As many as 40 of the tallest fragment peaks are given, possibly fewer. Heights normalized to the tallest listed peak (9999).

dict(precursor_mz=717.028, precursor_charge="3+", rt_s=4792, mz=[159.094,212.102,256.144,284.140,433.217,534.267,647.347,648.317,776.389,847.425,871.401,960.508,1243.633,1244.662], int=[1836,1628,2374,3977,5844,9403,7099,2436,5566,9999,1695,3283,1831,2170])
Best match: VGANATYQTPWLAELTGNSR
How sure: fairly confident, 90%
Modified residues: none | Molecular formula: C94H145N27O31 | Theoretical neutral mass: 2148.0600 Da | Intensity explained: 87% | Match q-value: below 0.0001 | From protein: Sugar ABC transporter, permease protein (SP_0847, A0A0H2UPL3) | Residues: 173-192 | Species: Streptococcus pneumoniae | Order not shown by the fragments: V1-T9, P10-W11, G17-R20
What each peak is: 159.094 = W immonium, 256.144 = internal PW-CO, 284.140 = internal PW, 433.217 = y4, 534.267 = y5, 647.347 = y6, 776.389 = y7, 847.425 = y8, 960.508 = y9, 1243.633 = y11

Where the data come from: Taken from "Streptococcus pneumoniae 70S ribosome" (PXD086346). The sample material stems from Streptococcus pneumoniae TIGR4. Sample conditions: strain: TIGR4; material: purified 70S ribosome; genotype: wild type; extract: in-gel trypsin digest, three gel slices. The protease here was trypsin. The peptides were measured on Q Exactive HF.